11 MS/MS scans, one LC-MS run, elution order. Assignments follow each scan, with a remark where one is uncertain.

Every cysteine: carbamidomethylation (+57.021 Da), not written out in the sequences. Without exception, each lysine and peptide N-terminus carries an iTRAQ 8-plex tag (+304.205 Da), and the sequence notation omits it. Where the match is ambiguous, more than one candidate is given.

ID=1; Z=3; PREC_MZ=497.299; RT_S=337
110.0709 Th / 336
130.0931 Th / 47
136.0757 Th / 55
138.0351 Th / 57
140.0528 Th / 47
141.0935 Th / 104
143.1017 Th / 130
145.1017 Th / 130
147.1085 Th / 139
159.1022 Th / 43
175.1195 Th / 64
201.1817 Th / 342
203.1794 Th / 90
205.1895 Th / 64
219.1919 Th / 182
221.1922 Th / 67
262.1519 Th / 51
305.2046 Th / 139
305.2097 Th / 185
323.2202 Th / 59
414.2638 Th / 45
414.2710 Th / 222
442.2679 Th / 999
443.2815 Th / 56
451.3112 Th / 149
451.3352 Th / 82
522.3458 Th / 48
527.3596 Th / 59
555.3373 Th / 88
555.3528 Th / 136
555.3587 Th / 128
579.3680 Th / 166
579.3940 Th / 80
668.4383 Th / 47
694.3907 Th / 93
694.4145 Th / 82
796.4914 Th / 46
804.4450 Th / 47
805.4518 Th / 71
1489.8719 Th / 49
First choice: HLIQN(deam)GAK, 0.98
Mods: deamidation on N5
Theoretical neutral mass: 1488.8874 Da
Ions assigned: {"y1": 451.3112, "y2": 522.3458, "y3": 579.3680, "y4": 694.4145, "b1": 442.2679, "b2": 555.3528, "b3": 668.4383, "b4": 796.4914, "y5-NH3": 805.4518, "a1": 414.2710, "a2": 527.3596, "H immonium": 110.0709, "cleaved tag": 305.2097}

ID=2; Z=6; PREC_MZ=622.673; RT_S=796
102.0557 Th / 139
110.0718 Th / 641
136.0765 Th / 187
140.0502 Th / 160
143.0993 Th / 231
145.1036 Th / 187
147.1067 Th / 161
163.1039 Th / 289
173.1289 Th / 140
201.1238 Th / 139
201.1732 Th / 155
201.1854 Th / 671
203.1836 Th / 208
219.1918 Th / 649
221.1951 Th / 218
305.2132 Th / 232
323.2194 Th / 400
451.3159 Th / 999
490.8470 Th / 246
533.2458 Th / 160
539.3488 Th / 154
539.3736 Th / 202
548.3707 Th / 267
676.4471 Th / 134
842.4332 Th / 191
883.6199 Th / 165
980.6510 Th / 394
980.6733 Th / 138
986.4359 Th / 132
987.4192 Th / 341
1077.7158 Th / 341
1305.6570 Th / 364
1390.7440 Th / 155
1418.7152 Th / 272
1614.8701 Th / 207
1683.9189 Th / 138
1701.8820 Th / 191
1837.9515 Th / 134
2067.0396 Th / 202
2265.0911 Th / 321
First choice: QN(-nh3)VAHTTHEIPVSHVEESLEEPPKK, 0.20 or Q(-nh3)NVAHTTHEIPVSHVEESLEEPPKK, 0.15
Ions assigned (best match): {"y1": 451.3159, "y2": 883.6199, "y3": 980.6733, "y3^2": 490.8470, "y4": 1077.7158, "y4^2": 539.3736, "b9": 1305.6570, "b10": 1418.7152, "b12": 1614.8701, "b13": 1701.8820, "b16": 2067.0396, "b20^3": 842.4332, "b18-H2O": 2265.0911, "a10": 1390.7440, "int SL-CO": 173.1289, "int SL": 201.1238, "E immonium": 102.0557, "H immonium": 110.0718, "cleaved tag": 305.2132}

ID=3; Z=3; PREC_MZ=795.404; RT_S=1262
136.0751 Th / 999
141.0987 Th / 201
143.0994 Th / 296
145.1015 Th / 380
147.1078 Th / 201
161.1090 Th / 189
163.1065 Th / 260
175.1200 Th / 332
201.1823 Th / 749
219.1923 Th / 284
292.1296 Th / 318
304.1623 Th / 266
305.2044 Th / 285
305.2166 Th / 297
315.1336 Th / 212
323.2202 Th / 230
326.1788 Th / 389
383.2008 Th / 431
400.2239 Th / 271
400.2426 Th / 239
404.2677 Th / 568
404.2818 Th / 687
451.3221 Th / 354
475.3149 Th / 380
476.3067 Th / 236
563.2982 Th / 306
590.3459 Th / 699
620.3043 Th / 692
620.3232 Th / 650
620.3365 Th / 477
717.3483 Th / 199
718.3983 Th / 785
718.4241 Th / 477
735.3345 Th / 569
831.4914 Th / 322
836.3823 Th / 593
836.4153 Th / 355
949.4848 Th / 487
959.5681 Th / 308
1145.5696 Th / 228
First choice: VAN(deam)QLQGEYQLTNGYGPAR, 0.95
Mods: deamidation on N3
Theoretical neutral mass: 2383.2075 Da
Ions assigned: {"y1": 175.1200, "y4": 400.2239, "y5": 563.2982, "y6": 620.3232, "y11^2": 620.3043, "b1": 404.2818, "b2": 475.3149, "b3": 590.3459, "b4": 718.3983, "b5": 831.4914, "y3-NH3": 326.1788, "y4-NH3": 383.2008, "int YQ": 292.1296, "Y immonium": 136.0751}

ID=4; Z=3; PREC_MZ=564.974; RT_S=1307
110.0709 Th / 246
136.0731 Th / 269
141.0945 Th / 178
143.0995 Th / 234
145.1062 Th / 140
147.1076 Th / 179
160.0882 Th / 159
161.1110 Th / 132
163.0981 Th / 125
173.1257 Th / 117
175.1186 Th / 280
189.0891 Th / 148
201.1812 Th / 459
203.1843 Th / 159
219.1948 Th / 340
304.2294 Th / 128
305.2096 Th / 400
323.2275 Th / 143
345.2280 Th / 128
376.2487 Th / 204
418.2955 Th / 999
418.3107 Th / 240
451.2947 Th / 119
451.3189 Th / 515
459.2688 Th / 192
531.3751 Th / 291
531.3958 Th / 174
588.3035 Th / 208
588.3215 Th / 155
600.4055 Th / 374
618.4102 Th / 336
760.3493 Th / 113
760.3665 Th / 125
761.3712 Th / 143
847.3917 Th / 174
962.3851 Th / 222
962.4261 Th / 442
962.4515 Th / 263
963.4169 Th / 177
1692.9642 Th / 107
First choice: LISLN(deam)SGDENAVR, 0.95
Mods: deamidation on N5
Theoretical neutral mass: 1691.8997 Da
Ions assigned: {"y1": 175.1186, "y3": 345.2280, "y4": 459.2688, "y5": 588.3035, "y7": 760.3665, "y8": 847.3917, "y9": 962.4261, "b1": 418.2955, "b2": 531.3751, "b3": 618.4102, "b3-H2O": 600.4055}

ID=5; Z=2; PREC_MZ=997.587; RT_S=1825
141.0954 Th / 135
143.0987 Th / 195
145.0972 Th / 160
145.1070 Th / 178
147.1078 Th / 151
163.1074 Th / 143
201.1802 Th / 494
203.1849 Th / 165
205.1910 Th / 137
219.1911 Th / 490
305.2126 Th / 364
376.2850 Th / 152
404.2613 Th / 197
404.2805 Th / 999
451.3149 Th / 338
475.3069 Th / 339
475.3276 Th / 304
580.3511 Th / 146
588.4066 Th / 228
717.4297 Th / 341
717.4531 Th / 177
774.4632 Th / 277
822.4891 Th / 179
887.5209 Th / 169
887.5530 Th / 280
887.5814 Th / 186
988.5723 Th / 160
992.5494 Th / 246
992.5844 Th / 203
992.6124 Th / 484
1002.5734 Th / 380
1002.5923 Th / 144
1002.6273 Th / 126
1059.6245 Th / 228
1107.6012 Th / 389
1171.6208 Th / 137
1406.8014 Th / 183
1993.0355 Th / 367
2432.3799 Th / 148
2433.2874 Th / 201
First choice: VALEGIN(deam)GILEEK, 0.99
Mods: deamidation on N7
Theoretical neutral mass: 1993.1557 Da
Ions assigned: {"y1": 451.3149, "y2": 580.3511, "y4": 822.4891, "y6": 992.5844, "y7": 1107.6012, "b1": 404.2805, "b2": 475.3276, "b3": 588.4066, "b4": 717.4531, "b5": 774.4632, "b6": 887.5530, "b7": 1002.5734, "a1": 376.2850, "precursor-H2O^2": 988.5723, "cleaved tag": 305.2126}

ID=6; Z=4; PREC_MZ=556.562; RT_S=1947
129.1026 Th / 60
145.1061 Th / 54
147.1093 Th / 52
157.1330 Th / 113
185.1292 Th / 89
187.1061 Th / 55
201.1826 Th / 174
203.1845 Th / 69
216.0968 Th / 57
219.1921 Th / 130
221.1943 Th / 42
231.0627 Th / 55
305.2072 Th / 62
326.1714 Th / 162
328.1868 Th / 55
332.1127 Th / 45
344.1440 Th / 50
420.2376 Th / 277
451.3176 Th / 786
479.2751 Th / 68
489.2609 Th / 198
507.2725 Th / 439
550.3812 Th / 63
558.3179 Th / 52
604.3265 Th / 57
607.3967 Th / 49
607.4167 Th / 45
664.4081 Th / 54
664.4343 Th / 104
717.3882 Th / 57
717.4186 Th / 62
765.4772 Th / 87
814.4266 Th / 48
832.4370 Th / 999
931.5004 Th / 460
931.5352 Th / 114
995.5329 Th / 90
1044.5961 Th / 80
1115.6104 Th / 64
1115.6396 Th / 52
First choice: DSPLDVIAIN(deam)DTGGVK, 0.95
Mods: deamidation on N10
Theoretical neutral mass: 2222.2256 Da
Ions assigned: {"y1": 451.3176, "y2": 550.3812, "y3": 607.4167, "y4": 664.4343, "y5": 765.4772, "y7": 995.5329, "b1": 420.2376, "b2": 507.2725, "b3": 604.3265, "b4": 717.4186, "b5": 832.4370, "b6": 931.5004, "b7": 1044.5961, "b8": 1115.6104, "b2-H2O": 489.2609, "b5-H2O": 814.4266, "a2": 479.2751, "int IA-CO": 157.1330, "int IA": 185.1292, "int TGG": 216.0968, "int N(deam)D": 231.0627, "int PLD": 326.1714, "int LDV": 328.1868, "int IN(deam)D": 344.1440}

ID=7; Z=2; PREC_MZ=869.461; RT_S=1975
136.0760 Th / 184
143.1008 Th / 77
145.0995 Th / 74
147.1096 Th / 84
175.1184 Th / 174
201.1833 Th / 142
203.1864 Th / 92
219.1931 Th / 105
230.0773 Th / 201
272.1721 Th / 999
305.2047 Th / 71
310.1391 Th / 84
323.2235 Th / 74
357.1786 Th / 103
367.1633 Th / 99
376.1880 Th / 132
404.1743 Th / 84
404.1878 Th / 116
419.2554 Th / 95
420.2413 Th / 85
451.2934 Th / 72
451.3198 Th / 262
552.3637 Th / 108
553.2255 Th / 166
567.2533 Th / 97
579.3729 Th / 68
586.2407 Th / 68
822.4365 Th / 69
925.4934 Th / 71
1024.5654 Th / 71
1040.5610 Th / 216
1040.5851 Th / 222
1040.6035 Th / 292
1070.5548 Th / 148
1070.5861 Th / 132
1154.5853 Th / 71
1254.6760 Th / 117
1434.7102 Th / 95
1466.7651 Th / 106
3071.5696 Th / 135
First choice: NAGMFVVMVPDPR at M+1, 0.75
Ions assigned: {"y1": 175.1184, "y2": 272.1721, "b1": 419.2554, "b8": 1154.5853, "int PDP": 310.1391}

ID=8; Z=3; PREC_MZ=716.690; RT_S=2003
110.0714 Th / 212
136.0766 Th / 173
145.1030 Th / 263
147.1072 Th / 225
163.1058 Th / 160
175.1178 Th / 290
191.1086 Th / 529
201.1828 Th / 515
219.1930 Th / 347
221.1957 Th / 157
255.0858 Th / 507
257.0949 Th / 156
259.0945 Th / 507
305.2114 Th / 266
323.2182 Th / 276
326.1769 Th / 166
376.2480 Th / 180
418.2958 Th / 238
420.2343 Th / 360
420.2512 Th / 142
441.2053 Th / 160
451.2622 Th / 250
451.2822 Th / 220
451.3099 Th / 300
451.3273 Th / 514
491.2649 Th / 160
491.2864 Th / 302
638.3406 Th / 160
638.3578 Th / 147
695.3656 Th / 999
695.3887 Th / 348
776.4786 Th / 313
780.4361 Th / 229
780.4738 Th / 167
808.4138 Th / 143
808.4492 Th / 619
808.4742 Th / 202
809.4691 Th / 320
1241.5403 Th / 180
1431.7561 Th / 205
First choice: DAFGLVSN(deam)GANQDIDGHL, 0.75 or DAFGLVSNGAN(deam)QDIDGHL, 0.05
Ions assigned (best match): {"y3": 326.1769, "y4": 441.2053, "y12": 1241.5403, "b1": 420.2343, "b2": 491.2864, "b3": 638.3406, "b4": 695.3656, "b5": 808.4492, "H immonium": 110.0714, "cleaved tag": 305.2114}

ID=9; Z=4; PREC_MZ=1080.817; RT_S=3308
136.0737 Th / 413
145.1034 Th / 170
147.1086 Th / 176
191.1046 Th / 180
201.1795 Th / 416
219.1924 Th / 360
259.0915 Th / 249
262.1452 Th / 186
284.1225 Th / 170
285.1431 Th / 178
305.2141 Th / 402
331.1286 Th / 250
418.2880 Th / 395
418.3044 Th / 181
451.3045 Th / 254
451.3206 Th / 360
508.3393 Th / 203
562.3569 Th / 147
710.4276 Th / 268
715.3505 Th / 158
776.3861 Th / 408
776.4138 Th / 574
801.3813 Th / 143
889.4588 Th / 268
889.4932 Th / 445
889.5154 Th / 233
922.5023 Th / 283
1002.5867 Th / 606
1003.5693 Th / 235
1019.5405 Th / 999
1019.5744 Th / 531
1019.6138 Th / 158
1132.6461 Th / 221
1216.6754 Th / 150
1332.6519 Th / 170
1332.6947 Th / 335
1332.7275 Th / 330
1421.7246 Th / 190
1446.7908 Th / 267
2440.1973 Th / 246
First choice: IGEGDLLTGGDLYATVFENSLMQHHIALPPDAMGK at M+1, 0.80 or IGEGDLLTGGDLYATVFEN(deam)SLMQHHIALPPDAMGK, 0.05
Ions assigned (best match): {"y1": 451.3206, "y2": 508.3393, "y4": 710.4276, "y6": 922.5023, "y7": 1019.5405, "y8": 1132.6461, "y19": 2440.1973, "b1": 418.3044, "b5": 776.4138, "b6": 889.4932, "b7": 1002.5867, "b11": 1332.6947, "int ENS": 331.1286, "Y immonium": 136.0737, "cleaved tag": 305.2141}

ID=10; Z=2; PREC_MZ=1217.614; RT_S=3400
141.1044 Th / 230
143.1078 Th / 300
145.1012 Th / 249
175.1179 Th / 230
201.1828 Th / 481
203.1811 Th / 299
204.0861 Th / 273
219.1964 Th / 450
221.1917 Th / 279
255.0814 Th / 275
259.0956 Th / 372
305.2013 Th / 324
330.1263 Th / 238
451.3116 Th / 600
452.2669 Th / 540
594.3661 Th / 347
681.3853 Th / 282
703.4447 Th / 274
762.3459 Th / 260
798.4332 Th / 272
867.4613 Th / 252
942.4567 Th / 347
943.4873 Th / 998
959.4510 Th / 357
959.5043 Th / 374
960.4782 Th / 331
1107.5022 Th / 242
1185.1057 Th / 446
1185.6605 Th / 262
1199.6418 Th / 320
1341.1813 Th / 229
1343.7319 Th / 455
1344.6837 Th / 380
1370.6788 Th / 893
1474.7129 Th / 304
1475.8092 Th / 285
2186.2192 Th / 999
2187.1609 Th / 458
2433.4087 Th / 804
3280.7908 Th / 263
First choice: FAASFDM(ox)PGFLMSEMK at M+1, 0.50 or FAASFDMPGFLM(ox)SEMK at M+1, 0.25
Ions assigned (best match): {"y1": 451.3116, "y4": 798.4332, "b3": 594.3661, "b4": 681.3853, "b6": 943.4873, "precursor-CH4SO^2": 1185.1057}

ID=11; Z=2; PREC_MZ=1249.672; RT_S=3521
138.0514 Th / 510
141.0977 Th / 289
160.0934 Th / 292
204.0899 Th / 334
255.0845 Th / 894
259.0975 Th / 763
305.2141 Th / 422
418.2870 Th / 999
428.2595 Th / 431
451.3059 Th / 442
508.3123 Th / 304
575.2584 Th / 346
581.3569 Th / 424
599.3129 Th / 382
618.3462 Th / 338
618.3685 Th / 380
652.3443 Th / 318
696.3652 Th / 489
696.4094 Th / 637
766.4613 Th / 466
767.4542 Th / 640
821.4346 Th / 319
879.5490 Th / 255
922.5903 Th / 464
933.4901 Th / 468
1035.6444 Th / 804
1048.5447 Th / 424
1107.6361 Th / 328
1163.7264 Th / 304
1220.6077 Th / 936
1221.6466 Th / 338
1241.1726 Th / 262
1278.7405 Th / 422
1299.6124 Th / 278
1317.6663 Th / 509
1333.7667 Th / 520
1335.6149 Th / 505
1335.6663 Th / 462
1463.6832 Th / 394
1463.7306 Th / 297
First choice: LYDLLLQN(deam)TADLSDLVSSGR, 0.55 or LYDLLLQNTADLSDLVSSGR at M+1, 0.10
Ions assigned (best match): {"y6": 618.3462, "y9": 933.4901, "y10": 1048.5447, "y12": 1220.6077, "y13": 1335.6149, "y14": 1463.6832, "b1": 418.2870, "b2": 581.3569, "b6": 1035.6444, "b8": 1278.7405, "precursor-NH3^2": 1241.1726}

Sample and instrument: Sampled organism(s): Arachis hypogaea. The sample: run type: fraction series; material: shell; extract: high-pH reversed-phase peptide fraction; itraq channels: mixed treatment conditions. Protease used: trypsin. Mass spectrometer: TripleTOF 5600.